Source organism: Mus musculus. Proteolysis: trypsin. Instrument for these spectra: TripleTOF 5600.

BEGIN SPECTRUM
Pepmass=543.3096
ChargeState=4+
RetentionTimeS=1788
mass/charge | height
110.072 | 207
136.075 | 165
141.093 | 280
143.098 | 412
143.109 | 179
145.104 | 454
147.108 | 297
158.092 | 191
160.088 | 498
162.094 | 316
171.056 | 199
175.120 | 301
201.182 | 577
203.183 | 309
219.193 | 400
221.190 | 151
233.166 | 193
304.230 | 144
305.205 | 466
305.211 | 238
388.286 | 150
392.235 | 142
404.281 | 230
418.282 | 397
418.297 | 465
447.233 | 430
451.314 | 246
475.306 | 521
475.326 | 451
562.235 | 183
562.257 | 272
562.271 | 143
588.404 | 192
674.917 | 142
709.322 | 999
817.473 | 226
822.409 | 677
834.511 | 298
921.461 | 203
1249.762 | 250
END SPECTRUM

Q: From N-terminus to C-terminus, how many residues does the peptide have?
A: It has 14 residues.

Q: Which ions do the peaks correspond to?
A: 175.120 (y1 +R), 447.233 (y4 +NTG), 562.257 (y5 +D), 709.322 (y6 +F), 822.409 (y7 +L), 921.461 (y8 +V), 418.297 (b1 +[+304.2054]-L), 475.326 (b2 +G), 588.404 (b3 +L), 817.473 (b5 +ND), 1249.762 (b6 +K[+304.2054]), 674.917 (b7(2+) +V), 158.092 (y1-NH3), 305.211 (whole tag)

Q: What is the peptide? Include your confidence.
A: [+304.2054]-LGLNDK[+304.2054]VLFDNTGR
ID confidence: 0.90
Other candidates: none found

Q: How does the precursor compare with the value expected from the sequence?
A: m/z (calc) = 543.3165; error = -12.6 ppm.